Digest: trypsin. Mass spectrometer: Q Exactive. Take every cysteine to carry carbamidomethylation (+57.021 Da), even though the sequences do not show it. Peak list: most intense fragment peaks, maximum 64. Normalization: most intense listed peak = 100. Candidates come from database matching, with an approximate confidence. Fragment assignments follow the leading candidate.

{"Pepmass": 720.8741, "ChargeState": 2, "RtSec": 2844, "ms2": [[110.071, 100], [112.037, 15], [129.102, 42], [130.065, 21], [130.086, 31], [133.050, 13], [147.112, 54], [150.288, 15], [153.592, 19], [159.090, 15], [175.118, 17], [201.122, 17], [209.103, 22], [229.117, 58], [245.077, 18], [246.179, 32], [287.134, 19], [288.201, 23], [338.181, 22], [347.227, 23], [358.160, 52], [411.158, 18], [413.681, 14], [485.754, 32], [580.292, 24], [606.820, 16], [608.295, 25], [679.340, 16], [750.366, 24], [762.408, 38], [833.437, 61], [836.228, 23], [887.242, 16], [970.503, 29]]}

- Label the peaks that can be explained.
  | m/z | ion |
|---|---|
| 110.071 | immonium H |
| 129.102 | y1-H2O |
| 130.086 | y1-NH3 |
| 147.112 | y1 |
| 159.090 | immonium W |
| 201.122 | a2 |
| 209.103 | internal HA |
| 229.117 | b2 |
| 245.077 | internal DE |
| 246.179 | y2 |
| 347.227 | y3 |
| 358.160 | b3 |
| 485.754 | y9 2+ |
| 606.820 | y11 2+ |
| 608.295 | b5 |
| 679.340 | b6 |
| 750.366 | b7 |
| 762.408 | y7 |
| 833.437 | y8 |
| 970.503 | y9 |

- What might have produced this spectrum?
  1. IDELHAAGWTTVK, 99%

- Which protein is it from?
  Uncharacterized protein (NITMOv2_1458, A0A0K2GAB3), residues 226 to 238.